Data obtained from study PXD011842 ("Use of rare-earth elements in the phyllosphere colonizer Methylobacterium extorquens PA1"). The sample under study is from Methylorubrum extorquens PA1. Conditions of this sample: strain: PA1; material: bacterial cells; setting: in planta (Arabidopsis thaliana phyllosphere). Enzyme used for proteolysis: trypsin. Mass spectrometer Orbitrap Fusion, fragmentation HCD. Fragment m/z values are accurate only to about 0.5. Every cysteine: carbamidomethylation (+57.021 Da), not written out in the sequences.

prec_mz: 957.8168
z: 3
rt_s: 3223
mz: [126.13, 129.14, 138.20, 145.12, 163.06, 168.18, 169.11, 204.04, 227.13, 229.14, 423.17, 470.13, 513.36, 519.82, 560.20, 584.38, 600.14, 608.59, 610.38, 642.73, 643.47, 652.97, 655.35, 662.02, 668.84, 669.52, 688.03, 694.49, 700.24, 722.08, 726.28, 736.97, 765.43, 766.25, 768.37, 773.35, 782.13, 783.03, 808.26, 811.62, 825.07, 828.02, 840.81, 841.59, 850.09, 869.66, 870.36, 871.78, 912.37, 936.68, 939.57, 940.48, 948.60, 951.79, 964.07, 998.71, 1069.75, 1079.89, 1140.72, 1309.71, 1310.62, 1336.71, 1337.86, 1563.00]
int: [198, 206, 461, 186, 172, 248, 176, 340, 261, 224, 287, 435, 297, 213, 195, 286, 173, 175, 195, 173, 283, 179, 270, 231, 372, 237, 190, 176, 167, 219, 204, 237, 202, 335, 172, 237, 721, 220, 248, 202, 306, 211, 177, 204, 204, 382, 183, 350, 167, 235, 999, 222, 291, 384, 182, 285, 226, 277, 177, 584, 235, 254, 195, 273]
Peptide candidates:
  [Carbamyl]-RIAEPEAEVEAAPEPVAAEPEPAAEKK [60%]
Observed mass: 2870.429 Da
Peak identities: 138.20: y2^2+ | 470.13: b8^2+ | 513.36: b4 | 519.82: b9^2+ | 584.38: b10^2+ | 610.38: b5 | 643.47: y6 | 655.35: b12^2+ | 668.84: y13^2+ | 768.37: b14^2+ | 782.13: y15^2+ | 869.66: y8 | 939.57: b8 | 940.48: b8 iso1 | 951.79: p-H2O^3+ | 998.71: y9 | 1069.75: y10 | 1140.72: y11 | 1309.71: b12 | 1310.62: b12 iso1 | 1336.71: y13 or y26^2+ | 1563.00: y15